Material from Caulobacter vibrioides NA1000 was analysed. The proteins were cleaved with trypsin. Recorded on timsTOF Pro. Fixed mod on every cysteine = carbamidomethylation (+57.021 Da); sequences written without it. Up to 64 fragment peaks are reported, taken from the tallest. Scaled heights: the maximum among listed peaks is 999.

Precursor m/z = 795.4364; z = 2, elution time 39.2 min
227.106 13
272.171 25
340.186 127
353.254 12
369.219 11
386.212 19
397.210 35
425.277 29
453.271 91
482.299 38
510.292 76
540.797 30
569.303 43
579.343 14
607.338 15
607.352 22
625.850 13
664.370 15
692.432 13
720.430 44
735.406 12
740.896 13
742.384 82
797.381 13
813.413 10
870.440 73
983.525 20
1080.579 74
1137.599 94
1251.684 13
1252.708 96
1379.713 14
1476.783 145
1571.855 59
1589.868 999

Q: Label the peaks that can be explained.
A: 1589.868 -> parent, 1476.783 -> y15, 340.186 -> b3, 1137.599 -> y12, 453.271 -> b4, 742.384 -> y7, 510.292 -> b5, 1080.579 -> y11, 870.440 -> y9, 720.430 -> b7, 569.303 -> y12^2, 482.299 -> a5, 397.210 -> internal-PELG, 540.797 -> y11^2, 425.277 -> a4, 272.171 -> y2, 983.525 -> y10, 386.212 -> y3, 607.338 -> b6, 1379.713 -> y14, 625.850 -> y13^2, 692.432 -> a7, 813.413 -> y8

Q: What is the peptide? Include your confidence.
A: LPELGPIGAN(deam)GLANPR
Estimated confidence: high
Not ruled out: none in contention

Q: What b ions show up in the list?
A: b3, b4, b5, b6 and b7.